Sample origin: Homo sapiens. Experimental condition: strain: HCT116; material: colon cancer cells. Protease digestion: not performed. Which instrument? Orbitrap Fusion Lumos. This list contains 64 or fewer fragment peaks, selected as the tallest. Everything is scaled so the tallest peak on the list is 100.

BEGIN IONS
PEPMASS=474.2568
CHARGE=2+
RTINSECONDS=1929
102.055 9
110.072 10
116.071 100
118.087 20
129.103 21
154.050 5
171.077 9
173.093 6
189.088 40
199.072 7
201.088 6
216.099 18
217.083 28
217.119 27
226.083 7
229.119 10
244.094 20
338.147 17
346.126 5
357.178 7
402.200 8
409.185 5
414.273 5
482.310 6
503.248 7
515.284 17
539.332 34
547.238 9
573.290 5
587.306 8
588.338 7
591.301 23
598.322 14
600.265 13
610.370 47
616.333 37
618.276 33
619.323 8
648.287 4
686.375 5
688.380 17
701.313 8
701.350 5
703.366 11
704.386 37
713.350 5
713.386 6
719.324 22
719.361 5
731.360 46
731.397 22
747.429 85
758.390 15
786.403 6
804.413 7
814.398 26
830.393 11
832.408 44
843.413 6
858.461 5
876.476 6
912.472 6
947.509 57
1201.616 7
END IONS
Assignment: AEHAGPRLP
P(correct): 99%
Molecular formula: C41H66N14O12
Theoretical neutral mass: 946.4985 Da
Error: +0.6 ppm
Matched intensity: 35%
Backbone bonds with an ion: 7 of 8
Protein: Maestro heat-like repeat-containing protein family member 1 (MROH1, Q8NDA8)
Position in protein: 1313-1321
Organism: Homo sapiens
Measured neutral mass: 946.499 Da
Stretches of unproven order: P6-R7
Assignments: 116.07 -> y1; 482.31 -> y4; 539.33 -> y5; 610.37 -> y6; 747.43 -> y7; 876.48 -> y8; 201.09 -> b2; 338.15 -> b3; 409.19 -> b4; 719.36 -> b7; 858.46 -> y8-H2O; 701.35 -> b7-H2O; 173.09 -> a2; 947.51 -> prec; 102.06 -> imm E; 110.07 -> imm H